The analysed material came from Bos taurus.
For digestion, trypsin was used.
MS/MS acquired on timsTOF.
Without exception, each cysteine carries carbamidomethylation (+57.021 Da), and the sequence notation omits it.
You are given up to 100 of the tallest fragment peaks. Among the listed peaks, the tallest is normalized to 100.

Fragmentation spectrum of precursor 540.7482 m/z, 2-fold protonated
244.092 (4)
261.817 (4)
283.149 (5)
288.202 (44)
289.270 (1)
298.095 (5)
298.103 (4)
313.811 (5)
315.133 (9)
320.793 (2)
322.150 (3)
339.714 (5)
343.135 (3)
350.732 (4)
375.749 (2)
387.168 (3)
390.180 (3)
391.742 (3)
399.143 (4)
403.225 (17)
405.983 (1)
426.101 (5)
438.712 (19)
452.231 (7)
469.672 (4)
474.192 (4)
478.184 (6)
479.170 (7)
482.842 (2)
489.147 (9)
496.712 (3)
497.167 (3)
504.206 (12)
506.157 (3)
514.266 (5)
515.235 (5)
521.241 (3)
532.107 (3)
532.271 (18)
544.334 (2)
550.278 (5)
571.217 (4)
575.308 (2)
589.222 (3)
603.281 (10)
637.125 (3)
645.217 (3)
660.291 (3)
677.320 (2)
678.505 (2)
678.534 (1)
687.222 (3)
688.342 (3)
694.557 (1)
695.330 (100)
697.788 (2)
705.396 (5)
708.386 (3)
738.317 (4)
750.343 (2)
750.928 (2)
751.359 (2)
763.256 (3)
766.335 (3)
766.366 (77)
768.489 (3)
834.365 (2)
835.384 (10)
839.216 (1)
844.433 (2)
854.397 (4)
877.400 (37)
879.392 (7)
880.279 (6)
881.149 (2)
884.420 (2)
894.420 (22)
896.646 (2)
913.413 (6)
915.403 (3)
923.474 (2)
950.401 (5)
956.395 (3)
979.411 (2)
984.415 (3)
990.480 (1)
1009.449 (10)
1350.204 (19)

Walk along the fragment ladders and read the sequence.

Charge 2+ and m/z 540.7482 put the neutral mass of the precursor at 1079.482 Da.

y fragments, read from the C-terminus, starting with one water and one proton (19.018):
y2 288.202: +269.184 = a gap (could be L/I + R, in either order)
y3 403.225: +115.023 = D
y4 532.271: +129.046 = E
y5 695.330: +163.059 = Y
y6 766.366: +71.036 = A
y7 894.420: +128.054 = Q
y8 1009.449: +115.029 = D
MH+ minus the last y ion: 71.04 = A

What the steps support is ADQAYED<269.184>; they leave the rest open.

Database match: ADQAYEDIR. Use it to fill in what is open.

269.184 Da is IR, whose residues add up to 269.185.
The whole peptide comes to 1079.488 Da, against 1079.482 measured.

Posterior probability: 99%
Fragment ions: int(DQ) at 244.09 | y2 at 288.20 | b3-NH3 at 298.10 | b3 at 315.13 | y3 at 403.23 | y7-H2O 2+ at 438.71 | int(AYED) at 479.17 | y8-NH3 2+ at 496.71 | y4-H2O at 514.27 | y4-NH3 at 515.24 | y4 at 532.27 | y5-H2O at 677.32 | y5 at 695.33 | y6 at 766.37 | y7-NH3 at 877.40 | y7 at 894.42 | y8 at 1009.45